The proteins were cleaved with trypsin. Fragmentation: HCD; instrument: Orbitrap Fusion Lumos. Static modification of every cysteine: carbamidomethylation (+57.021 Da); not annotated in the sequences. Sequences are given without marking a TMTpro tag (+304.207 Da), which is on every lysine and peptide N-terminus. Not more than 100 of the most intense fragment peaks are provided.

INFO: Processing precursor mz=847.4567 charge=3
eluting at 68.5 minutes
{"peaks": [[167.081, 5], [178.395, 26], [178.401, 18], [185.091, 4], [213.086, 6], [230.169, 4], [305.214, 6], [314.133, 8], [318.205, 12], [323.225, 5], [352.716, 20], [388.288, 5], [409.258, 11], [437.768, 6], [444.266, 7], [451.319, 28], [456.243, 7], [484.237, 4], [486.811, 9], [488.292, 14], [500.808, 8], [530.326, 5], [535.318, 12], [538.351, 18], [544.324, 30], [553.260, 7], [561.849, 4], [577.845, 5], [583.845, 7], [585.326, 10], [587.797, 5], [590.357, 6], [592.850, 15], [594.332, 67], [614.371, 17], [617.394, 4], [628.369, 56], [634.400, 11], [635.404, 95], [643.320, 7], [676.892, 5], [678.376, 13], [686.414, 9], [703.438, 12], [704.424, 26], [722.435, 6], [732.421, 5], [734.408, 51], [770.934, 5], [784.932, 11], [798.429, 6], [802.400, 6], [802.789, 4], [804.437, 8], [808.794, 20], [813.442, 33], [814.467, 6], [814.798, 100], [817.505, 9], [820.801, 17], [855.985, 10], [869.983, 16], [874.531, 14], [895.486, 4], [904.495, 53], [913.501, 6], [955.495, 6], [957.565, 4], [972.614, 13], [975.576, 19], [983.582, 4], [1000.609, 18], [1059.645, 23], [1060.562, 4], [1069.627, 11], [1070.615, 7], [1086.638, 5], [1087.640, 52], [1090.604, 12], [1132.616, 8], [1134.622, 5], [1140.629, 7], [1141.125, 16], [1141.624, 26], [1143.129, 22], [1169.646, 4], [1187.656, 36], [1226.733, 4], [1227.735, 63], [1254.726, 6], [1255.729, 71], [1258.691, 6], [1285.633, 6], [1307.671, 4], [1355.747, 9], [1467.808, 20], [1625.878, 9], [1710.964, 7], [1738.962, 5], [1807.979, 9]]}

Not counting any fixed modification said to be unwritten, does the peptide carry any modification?
Yes; phosphorylation on S15.

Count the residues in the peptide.
The peptide has 18 residues.

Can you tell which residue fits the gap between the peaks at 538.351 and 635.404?
The separation is 97.053, consistent with proline (P) at residue mass 97.053.

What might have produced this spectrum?
1) RELPSLSPAPDTGLS(ph)PSK (prob. 99%)

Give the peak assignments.
451.319 -> y1 +K, 538.351 -> y2 +S, 635.404 -> y3 +P, 318.205 -> y3^2, 802.400 -> y4 +S(ph), 1285.633 -> y9, 643.320 -> y9^2, 590.357 -> b2 +RE, 703.438 -> b3 +L, 444.266 -> b5^2 +PS, 1000.609 -> b6 +L, 500.808 -> b6^2, 1087.640 -> b7 +S, 544.324 -> b7^2, 592.850 -> b8^2 +P, 1255.729 -> b9 +A, 628.369 -> b9^2, 676.892 -> b10^2 +P, 1467.808 -> b11 +D, 734.408 -> b11^2, 784.932 -> b12^2 +T, 1625.878 -> b13 +G, 813.442 -> b13^2, 1738.962 -> b14 +L, 869.983 -> b14^2, 617.394 -> y3-H2O, 704.424 -> y4-H3PO4, 352.716 -> y4-H3PO4^2, 817.505 -> y5-H3PO4, 409.258 -> y5-H3PO4^2, 874.531 -> y6-H3PO4, 437.768 -> y6-H3PO4^2, 975.576 -> y7-H3PO4, 488.292 -> y7-H3PO4^2, 1090.604 -> y8-H3PO4, 1187.656 -> y9-H3PO4, 594.332 -> y9-H3PO4^2, 1258.691 -> y10-H3PO4, 1355.747 -> y11-H3PO4, 678.376 -> y11-H3PO4^2, 686.414 -> b3-NH3, 983.582 -> b6-NH3, 1069.627 -> b7-H2O, 1070.615 -> b7-NH3, 535.318 -> b7-H2O^2, 583.845 -> b8-H2O^2, 804.437 -> b13-H2O^2, 1807.979 -> b15-H3PO4, 904.495 -> b15-H3PO4^2, 972.614 -> a6, 1059.645 -> a7, 1227.735 -> a9, 1710.964 -> a14, 814.798 -> parent-H3PO4^3, 167.081 -> PS-H2O internal, 185.091 -> PS internal, 213.086 -> PD internal, 314.133 -> PDT internal, 484.237 -> PDTGL internal, 305.214 -> tag ion

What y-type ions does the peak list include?
y1, y2, y3, y4 and y9.

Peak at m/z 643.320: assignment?
The identity of the m/z 643.320 peak is y9^2: the last 9 residues (PDTGLSPSK), charge 2+.